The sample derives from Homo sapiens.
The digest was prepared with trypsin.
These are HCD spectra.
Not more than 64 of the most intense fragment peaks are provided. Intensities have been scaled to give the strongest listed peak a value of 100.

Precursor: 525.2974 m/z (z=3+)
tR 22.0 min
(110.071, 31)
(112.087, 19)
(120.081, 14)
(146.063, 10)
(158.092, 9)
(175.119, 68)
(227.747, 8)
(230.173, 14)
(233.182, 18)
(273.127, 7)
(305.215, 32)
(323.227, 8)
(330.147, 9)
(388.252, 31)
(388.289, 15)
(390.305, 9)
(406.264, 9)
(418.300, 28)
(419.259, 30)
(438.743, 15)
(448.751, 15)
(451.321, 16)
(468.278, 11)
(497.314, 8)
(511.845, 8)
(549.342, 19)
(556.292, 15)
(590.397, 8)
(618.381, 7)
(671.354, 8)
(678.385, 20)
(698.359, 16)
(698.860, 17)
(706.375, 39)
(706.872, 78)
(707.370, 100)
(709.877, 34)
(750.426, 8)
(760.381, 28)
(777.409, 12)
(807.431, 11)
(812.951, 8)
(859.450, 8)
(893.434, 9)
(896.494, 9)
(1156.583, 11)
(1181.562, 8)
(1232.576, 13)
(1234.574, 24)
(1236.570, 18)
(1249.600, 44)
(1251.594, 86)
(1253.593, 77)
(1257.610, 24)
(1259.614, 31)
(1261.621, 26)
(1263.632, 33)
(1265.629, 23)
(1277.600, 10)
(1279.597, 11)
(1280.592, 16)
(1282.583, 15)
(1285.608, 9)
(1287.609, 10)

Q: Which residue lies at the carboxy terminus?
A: R, arginine.

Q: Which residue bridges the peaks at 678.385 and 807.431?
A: The gap is 129.046, which matches glutamate (E), residue mass 129.043.

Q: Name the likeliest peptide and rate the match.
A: [TMTpro]-LMEEC[Carbamidomethyl]K[TMTpro]R (fairly confident)

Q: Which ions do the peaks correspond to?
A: y1 (175.12); y4 (896.49); y4++ (448.75); y6 (1156.58); b1 (418.30); b2 (549.34); b3 (678.39); b4 (807.43); y1-NH3 (158.09); y2-NH3 (590.40); y3-NH3 (750.43); a1 (390.31); immonium R-NH3 (112.09); tag ion (305.22)

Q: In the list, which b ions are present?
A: b1, b2, b3 and b4.

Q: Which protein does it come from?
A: Vesicle-associated membrane protein-associated protein A (VAPA, Q9P0L0), residues 175 to 181.

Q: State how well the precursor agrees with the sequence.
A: By calculation the m/z is 525.2944, which means an error of +5.7 ppm.

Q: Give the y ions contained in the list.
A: y1, y4 and y6.